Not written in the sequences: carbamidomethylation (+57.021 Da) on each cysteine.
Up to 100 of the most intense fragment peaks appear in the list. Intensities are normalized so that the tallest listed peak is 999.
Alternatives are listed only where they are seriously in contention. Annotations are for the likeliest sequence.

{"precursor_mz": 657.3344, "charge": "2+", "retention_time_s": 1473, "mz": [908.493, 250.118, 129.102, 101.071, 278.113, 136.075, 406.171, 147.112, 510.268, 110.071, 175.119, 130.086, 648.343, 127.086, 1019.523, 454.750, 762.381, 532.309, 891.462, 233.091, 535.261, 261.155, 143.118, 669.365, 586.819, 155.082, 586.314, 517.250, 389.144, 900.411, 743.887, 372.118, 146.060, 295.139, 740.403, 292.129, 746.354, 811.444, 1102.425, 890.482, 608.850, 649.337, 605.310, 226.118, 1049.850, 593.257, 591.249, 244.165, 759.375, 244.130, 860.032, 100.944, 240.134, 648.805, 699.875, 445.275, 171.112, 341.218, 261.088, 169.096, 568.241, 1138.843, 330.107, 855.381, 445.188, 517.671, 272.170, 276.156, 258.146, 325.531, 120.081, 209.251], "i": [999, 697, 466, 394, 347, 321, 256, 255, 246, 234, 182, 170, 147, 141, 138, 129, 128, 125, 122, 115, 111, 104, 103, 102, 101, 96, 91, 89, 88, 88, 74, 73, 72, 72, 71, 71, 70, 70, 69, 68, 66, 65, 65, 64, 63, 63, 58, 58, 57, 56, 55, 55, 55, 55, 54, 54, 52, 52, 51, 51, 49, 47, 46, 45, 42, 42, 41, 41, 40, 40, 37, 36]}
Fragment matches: 101.071 is Imm-Q | 110.071 is Imm-H | 129.102 is y1-H2O | 130.086 is y1-NH3 | 136.075 is Imm-Y | 147.112 is y1 | 169.096 is internal-PA | 226.118 is internal-QP | 240.134 is internal-PAA | 244.130 is y2-NH3 | 250.118 is a2 | 261.088 is b2-NH3 | 261.155 is y2 | 278.113 is b2 | 292.129 is internal-YQ | 389.144 is b3-NH3 | 406.171 is b3 | 445.275 is y4 | 454.750 is y9++ | 510.268 is y10-NH3++ | 532.309 is y5 | 535.261 is internal-PAAHSA | 669.365 is y6 | 740.403 is y7 | 811.444 is y8 | 890.482 is y9-H2O | 891.462 is y9-NH3 | 908.493 is y9 | 1019.523 is y10-NH3
Rank 1: NYQPAAHSALNK
Probability correct: 99%
Modifications: none
Formula: C57H88N18O18
Calculated monoisotopic mass: 1312.6524 Da
Order not shown by the fragments: N1-Y2, A9-L10

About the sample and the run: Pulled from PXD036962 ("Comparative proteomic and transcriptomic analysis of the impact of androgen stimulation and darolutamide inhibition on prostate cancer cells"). In terms of species, the sample is from Homo sapiens. Sample conditions: strain: VCaP; material: prostate cancer cell line. The enzyme used for digestion was trypsin. Note that the data were acquired on Q Exactive Plus with HCD fragmentation.